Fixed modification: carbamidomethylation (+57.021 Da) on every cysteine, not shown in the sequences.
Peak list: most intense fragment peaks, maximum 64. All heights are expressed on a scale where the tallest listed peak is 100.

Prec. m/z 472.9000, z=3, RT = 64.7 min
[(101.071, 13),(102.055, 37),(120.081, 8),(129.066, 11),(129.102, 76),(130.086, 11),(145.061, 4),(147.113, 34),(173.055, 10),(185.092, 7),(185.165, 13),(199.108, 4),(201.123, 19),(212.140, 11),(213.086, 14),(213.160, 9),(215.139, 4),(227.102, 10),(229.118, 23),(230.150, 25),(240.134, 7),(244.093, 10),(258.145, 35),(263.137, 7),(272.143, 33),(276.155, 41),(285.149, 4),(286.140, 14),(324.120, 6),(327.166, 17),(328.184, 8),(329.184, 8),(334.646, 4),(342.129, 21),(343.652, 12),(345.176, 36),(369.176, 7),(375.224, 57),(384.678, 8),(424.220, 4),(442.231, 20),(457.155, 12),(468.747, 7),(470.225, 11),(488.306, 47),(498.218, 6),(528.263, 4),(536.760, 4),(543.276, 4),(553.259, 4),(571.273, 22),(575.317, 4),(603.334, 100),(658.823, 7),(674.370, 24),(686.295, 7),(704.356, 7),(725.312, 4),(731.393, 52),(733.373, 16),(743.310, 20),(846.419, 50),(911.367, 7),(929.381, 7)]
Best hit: TKDPEDGADLVEK
Est. probability: 99%
PTMs: none; Chemical formula: C59H97N15O25; Precursor mass error: +0.1 ppm; Explained intensity: 86%; Bonds covered: 11 of 12; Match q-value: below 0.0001; Observed mass: 1415.678 Da
Explained peaks:
int GA-CO	101.071
Imm-E	102.055
int GA	129.066
y1-H2O	129.102
y1-NH3	130.086
int DG-CO	145.061
y1	147.113
int DG	173.055
int DP-CO	185.092
int LV-CO	185.165
int PE-CO	199.108
int DL-CO	201.123
b2-H2O	212.140
int DP	213.086
int LV	213.160
int PE	227.102
int DL	229.118
b2	230.150
int DGA	244.093
y2-H2O	258.145
y2	276.155
b5++	286.140
int DPE-H2O	324.120
b3-H2O	327.166
int DLV	328.184
b6-H2O++	334.646
int DPE	342.129
b6++	343.652
b3	345.176
y3	375.224
b4-H2O	424.220
b4	442.231
int DPED	457.155
int KDPE	470.225
y4	488.306
y10++	536.760
a5	543.276
b5-H2O	553.259
b5	571.273
y5	603.334
y6	674.370
b6	686.295
b7-H2O	725.312
y7	731.393
y8	846.419
b9-H2O	911.367
b9	929.381

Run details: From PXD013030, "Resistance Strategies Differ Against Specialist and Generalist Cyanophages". Experimental condition: organism: Synechococcus; treatment: cyanophage infection. The digest was prepared with trypsin. MS instrument: Q Exactive | fragmentation: HCD.